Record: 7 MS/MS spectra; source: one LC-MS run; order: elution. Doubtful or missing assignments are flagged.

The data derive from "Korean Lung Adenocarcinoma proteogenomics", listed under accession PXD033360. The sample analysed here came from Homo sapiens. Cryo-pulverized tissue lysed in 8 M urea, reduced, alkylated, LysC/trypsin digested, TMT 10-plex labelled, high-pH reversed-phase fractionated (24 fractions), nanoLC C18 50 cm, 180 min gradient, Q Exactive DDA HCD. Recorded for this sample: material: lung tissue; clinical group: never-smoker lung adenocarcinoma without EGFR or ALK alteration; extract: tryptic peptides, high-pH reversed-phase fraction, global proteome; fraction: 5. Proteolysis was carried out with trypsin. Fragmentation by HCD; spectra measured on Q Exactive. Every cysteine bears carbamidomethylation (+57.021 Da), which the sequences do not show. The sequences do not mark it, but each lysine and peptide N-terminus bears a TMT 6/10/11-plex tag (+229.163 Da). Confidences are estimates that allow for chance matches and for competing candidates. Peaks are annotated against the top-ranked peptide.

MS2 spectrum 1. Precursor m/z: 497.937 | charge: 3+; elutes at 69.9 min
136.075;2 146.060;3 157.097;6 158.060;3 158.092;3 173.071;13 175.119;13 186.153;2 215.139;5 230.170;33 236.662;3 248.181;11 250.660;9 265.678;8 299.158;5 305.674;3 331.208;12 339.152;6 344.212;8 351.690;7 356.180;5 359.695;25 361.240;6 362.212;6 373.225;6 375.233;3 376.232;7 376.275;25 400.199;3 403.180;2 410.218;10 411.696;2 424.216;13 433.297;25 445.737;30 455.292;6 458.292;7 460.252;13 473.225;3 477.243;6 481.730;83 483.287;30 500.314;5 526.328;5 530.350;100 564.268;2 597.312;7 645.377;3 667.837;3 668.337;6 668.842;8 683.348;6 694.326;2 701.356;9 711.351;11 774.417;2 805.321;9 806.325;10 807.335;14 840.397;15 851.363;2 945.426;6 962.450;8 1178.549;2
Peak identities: {"530.350": "y3+", "481.730": "b5++", "230.170": "intact tag", "483.287": "b2-NH3+", "433.297": "y2+", "359.695": "b3++", "376.275": "y1+", "424.216": "b4++", "250.660": "b2++", "701.356": "b3-NH3+", "344.212": "b1+", "265.678": "y3++", "962.450": "b5+", "945.426": "b5-NH3+", "500.314": "b2+", "645.377": "y4+", "774.417": "y5+"}
Putative peptide: NRW(diox)EDPGK [90%]
Cleavages seen: 7 of 7
Neutral mass: 1490.789 Da
Order taken from the database: none

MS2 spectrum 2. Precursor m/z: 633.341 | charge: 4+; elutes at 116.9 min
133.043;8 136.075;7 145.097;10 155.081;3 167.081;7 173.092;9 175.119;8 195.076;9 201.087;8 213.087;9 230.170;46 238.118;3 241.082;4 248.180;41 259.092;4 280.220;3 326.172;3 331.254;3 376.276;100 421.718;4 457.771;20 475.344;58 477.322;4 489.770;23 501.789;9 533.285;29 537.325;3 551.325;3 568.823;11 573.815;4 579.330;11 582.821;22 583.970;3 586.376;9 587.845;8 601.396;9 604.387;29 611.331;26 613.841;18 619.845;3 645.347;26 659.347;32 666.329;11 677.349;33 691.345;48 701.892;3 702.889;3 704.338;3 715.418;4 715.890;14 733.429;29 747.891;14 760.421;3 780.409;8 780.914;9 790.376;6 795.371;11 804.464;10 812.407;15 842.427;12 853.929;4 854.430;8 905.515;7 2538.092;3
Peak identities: {"376.276": "y1+", "475.344": "y2+", "691.345": "b8++", "230.170": "intact tag", "733.429": "y4+", "604.387": "y3+", "533.285": "b5++", "611.331": "b7++", "489.770": "b4++", "582.821": "b6++", "812.407": "b10++", "747.891": "b9++", "804.464": "y5+", "145.097": "internal-TA-CO", "173.092": "internal-TA", "586.376": "y3-H2O+", "133.043": "immonium C(cam)", "854.430": "b11-H2O++ M+1", "201.087": "internal-AE", "905.515": "y6+", "573.815": "b6-H2O++", "259.092": "internal-EE", "853.929": "b11-H2O++", "715.418": "y4-H2O+", "241.082": "internal-EE-H2O", "155.081": "internal-TA-H2O"}
Putative peptide: KM(ox)EDSVGCLETAEEVK at M+2 [90%]
Cleavages seen: 12 of 15
Neutral mass: 2529.335 Da (M+2 peak)
Order taken from the database: K1-D4

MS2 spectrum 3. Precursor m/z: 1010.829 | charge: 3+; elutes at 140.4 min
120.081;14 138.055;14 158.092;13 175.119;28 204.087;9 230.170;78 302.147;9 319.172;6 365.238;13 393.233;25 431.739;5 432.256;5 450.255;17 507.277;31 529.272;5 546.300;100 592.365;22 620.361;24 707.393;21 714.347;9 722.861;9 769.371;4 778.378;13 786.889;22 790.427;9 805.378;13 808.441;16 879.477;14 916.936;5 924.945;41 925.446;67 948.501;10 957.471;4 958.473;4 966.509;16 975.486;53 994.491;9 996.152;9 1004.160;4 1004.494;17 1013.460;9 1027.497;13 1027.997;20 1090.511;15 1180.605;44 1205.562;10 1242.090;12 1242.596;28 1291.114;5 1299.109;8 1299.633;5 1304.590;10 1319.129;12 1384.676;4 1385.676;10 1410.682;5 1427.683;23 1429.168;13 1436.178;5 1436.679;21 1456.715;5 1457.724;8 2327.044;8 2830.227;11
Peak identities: {"546.300": "y5+", "230.170": "intact tag", "925.446": "y17++", "975.486": "y10+", "1180.605": "b10+", "507.277": "b3+", "1242.596": "b22++", "175.119": "y1+", "393.233": "b1+", "620.361": "b4+", "1427.683": "y14-NH3+", "592.365": "a4+", "707.393": "b5+", "1027.997": "b17++", "450.255": "b2+", "1004.494": "precursor-H2O+++", "966.509": "b8+", "808.441": "b6+", "1090.511": "y11+", "120.081": "immonium F", "879.477": "b7+", "805.378": "y8+", "365.238": "a1+", "778.378": "y15-H2O++", "158.092": "y1-NH3+", "1319.129": "y26++", "948.501": "b8-H2O+", "1205.562": "y23++", "722.861": "y14++", "790.427": "b6-H2O+", "714.347": "y14-NH3++", "302.147": "y3-NH3+", "1457.724": "b12+ M+1", "319.172": "y3+", "432.256": "y4+", "1456.715": "b12+", "529.272": "y5-NH3+", "958.473": "y10-H2O+ M+1", "1384.676": "b25++", "957.471": "y10-H2O+"}
Putative peptide: YGGISTASVDFEQ(deam)PTRDGLGSDNIGSR at M+1 [60%]; else YGGISTASVDFEQPTRDGLGSDNIGSR at M+2 [30%]
Neutral mass: 3029.465 Da (M+1 peak)

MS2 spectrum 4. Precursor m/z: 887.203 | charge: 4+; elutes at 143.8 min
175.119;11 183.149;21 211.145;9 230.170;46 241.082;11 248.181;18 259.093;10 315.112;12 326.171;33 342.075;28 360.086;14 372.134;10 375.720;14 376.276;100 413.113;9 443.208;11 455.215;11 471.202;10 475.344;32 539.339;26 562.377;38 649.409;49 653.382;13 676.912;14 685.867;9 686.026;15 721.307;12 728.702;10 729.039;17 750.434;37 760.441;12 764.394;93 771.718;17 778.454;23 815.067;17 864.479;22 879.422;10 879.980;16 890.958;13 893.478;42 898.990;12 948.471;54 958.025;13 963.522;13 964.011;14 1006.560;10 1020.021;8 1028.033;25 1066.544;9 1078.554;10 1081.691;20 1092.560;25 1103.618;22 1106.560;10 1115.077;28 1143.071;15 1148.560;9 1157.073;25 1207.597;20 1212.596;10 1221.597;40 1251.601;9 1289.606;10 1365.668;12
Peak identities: {"376.276": "y1+", "649.409": "y4+", "230.170": "intact tag", "893.478": "y6+", "1221.597": "b18++", "562.377": "y3+", "326.171": "internal-PLD", "475.344": "y2+", "1092.560": "b16++", "1157.073": "b17++", "1028.033": "b15++", "778.454": "y5+", "1103.618": "y8+", "183.149": "internal-PL-CO", "1081.691": "b7+", "771.718": "b17+++", "729.039": "b16+++ M+1", "676.912": "b9++", "898.990": "b13++", "760.441": "y5-H2O+", "241.082": "internal-EE-H2O", "455.215": "internal-EPLD", "259.093": "internal-EE", "728.702": "b16+++", "1006.560": "y7+", "1212.596": "b18-H2O++", "211.145": "internal-PL", "1148.560": "b17-NH3++"}
Putative peptide: RLLQIIDRDGEEEEEEEEPLDESSVK at M+1 [99%]
Cleavages seen: 14 of 25
Neutral mass: 3544.783 Da (M+1 peak)
Order taken from the database: R1-D7, R8-D9, G10-E13

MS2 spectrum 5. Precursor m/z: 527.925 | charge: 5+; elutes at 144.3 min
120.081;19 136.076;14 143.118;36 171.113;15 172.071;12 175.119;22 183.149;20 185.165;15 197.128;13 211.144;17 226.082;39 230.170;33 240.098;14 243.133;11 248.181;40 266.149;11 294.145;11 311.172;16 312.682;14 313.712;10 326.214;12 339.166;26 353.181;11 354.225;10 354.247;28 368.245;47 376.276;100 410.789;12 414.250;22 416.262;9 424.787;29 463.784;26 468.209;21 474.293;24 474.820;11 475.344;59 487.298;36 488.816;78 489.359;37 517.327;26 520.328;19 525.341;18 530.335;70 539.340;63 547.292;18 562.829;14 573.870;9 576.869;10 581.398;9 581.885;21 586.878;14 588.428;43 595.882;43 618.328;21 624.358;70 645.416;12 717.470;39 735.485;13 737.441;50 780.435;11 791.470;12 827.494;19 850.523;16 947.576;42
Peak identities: {"488.816": "b6++", "624.358": "y5+", "530.335": "b7-H2O++", "539.340": "b7++", "737.441": "y6+", "368.245": "b4++", "595.882": "b8++", "947.576": "y8+", "717.470": "b4-H2O+", "487.298": "y4+", "230.170": "intact tag", "424.787": "b5++", "474.293": "y8++", "175.119": "y1+", "183.149": "internal-PL-CO", "211.144": "internal-PL", "850.523": "y7+", "586.878": "b8-H2O++", "312.682": "y5++", "735.485": "b4+", "326.214": "b6+++", "645.416": "b9++", "172.071": "internal-NG", "581.398": "b3-NH3+", "416.262": "y3+"}
Putative peptide: RLVHLQTLVLNGNPLLHAQLR at M+1 [98%]
Cleavages seen: 13 of 20
Neutral mass: 2634.589 Da (M+1 peak)
Order taken from the database: R1-H4, L10-N13, Q19-L20

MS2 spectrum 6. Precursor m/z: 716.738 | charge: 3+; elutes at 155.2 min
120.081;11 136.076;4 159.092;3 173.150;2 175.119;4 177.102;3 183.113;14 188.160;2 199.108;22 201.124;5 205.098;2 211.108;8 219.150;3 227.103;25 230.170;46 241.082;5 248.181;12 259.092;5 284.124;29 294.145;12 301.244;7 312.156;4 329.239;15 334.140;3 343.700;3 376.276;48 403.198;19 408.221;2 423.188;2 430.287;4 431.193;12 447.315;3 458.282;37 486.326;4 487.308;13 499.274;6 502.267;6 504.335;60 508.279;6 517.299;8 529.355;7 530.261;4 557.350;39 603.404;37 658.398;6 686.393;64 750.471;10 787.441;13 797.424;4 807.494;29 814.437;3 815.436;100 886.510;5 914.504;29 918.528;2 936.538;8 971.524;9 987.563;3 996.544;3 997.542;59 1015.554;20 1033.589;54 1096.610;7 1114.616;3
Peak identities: {"815.436": "b5+", "686.393": "b4+", "504.335": "y2+", "997.542": "b7-H2O+", "1033.589": "y7+", "376.276": "y1+", "230.170": "intact tag", "557.350": "b3+", "603.404": "y3+", "458.282": "b2+", "914.504": "b6+", "284.124": "internal-PEG", "807.494": "y5+", "227.103": "internal-PE", "199.108": "internal-PE-CO", "1015.554": "b7+", "329.239": "b1+", "183.113": "internal-VT-H2O", "787.441": "a5+", "487.308": "y2-NH3+", "431.193": "internal-PEGF", "120.081": "immonium F", "750.471": "y4+", "936.538": "y6+", "517.299": "y7++", "1096.610": "b8-H2O+", "301.244": "a1+", "529.355": "a3+", "658.398": "a4+", "201.124": "internal-VT", "886.510": "a6+", "259.092": "internal-EE", "241.082": "internal-EE-H2O", "430.287": "a2+", "797.424": "b5-H2O+", "486.326": "y2-H2O+", "530.261": "internal-PEGFV", "1114.616": "b8+", "334.140": "internal-EGF", "177.102": "internal-GF-CO", "987.563": "a7+", "918.528": "y6-H2O+", "205.098": "internal-GF"}
Putative peptide: VEVEEVTVPEGFVQK at M+1 [99%]
Cleavages seen: 14 of 14
Neutral mass: 2147.192 Da (M+1 peak)
Order taken from the database: none

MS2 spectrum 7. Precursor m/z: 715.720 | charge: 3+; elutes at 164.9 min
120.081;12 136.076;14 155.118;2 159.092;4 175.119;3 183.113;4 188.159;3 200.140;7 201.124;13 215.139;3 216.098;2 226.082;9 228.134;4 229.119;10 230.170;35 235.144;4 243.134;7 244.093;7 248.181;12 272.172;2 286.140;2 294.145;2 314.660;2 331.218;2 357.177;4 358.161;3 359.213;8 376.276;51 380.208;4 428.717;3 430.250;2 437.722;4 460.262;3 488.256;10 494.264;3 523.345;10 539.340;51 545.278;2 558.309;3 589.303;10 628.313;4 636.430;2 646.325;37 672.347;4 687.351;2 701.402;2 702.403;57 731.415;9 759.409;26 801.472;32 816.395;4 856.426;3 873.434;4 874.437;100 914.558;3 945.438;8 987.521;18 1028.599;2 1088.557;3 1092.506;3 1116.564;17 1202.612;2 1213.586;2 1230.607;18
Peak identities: {"874.437": "b6+", "702.403": "y3+", "376.276": "y1+", "539.340": "y2+", "646.325": "b4+", "230.170": "intact tag", "801.472": "y4+", "759.409": "b5+", "987.521": "b7+", "1230.607": "b9+", "1116.564": "b8+", "136.076": "immonium Y", "201.124": "internal-ID-CO", "488.256": "b2+", "589.303": "b3+", "229.119": "internal-ID", "731.415": "a5+", "226.082": "internal-EN-H2O", "359.213": "b1+", "243.134": "internal-LE", "200.140": "internal-NI-CO", "244.093": "internal-EN", "228.134": "internal-NI", "628.313": "b4-H2O+", "357.177": "internal-LEN", "914.558": "y5+", "215.139": "internal-LE-CO", "460.262": "a2+", "358.161": "internal-DLE", "856.426": "b6-H2O+", "1202.612": "a9+", "1213.586": "b9-NH3+", "286.140": "internal-GID", "331.218": "a1+", "216.098": "internal-EN-CO", "1028.599": "y6+"}
Putative peptide: EETGIDLENIVYYK at M+1 [99%]
Cleavages seen: 13 of 13
Neutral mass: 2144.138 Da (M+1 peak)
Order taken from the database: none